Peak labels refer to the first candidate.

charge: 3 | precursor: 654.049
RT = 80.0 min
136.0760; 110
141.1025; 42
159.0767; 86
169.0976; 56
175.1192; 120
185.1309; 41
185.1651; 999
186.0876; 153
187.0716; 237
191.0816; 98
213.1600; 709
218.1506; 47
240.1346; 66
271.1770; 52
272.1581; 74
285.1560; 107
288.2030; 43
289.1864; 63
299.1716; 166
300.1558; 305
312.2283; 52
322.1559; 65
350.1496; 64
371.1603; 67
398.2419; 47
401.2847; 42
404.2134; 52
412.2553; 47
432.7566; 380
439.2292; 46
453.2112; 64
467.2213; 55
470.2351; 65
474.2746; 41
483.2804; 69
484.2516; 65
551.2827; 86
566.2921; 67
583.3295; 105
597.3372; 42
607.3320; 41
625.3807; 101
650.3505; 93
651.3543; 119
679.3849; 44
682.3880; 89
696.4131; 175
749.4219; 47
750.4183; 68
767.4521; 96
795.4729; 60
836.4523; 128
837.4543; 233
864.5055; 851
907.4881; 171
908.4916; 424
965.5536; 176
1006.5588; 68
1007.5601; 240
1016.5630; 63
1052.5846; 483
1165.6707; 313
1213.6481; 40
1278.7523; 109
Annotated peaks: 175.1192 y1, 288.2030 y2, 401.2847 y3, 625.3807 y5, 696.4131 y6, 767.4521 y7, 864.5055 y8, 432.7566 y8²⁺, 965.5536 y9, 483.2804 y9²⁺, 1052.5846 y10, 1165.6707 y11, 1278.7523 y12, 583.3295 y17³⁺, 213.1600 b2, 312.2283 b3, 682.3880 b7, 795.4729 b8, 271.1770 y2-NH3, 679.3849 y6-NH3, 474.2746 y9-H2O²⁺, 185.1651 a2, 141.1025 internal PA-CO, 159.0767 internal AS, 169.0976 internal PA, 186.0876 internal GQ, 240.1346 internal PAA, 285.1560 internal VGQ, 299.1716 internal NAL, 398.2419 internal IVGQ, 412.2553 internal NALL
Best hit: VIVGQNALLSTPAASHLIR
Estimated confidence: 0.99
Theoretical neutral mass: 1959.1265 Da
Explained intensity: 63%
Cleavages seen: 13 of 18
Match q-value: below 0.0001
Species: Paracoccus denitrificans
Stretches of unproven order: V1-I2, G4-A7, S15-H16
Apparently also in the isolation window: GEIVASVVFDAAK, 2+, precursor 653.36. Ions: 187.0716 b2, 218.1506 y2, 289.1864 y3, 300.1558 b3, 404.2134 y4, 551.2827 y5, 650.3505 y6, 749.4219 y7, 836.4523 y8, 907.4881 y9, 1006.5588 y10

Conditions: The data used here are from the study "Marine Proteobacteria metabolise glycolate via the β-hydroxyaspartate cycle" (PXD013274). Species of origin: Paracoccus denitrificans PD1222. Sample conditions: strain: PD1222; material: cells; time: mid-exponential phase; extract: SDS lysate, tryptic peptides (SP3). Protease for the digest: trypsin. MS/MS acquired on Q Exactive.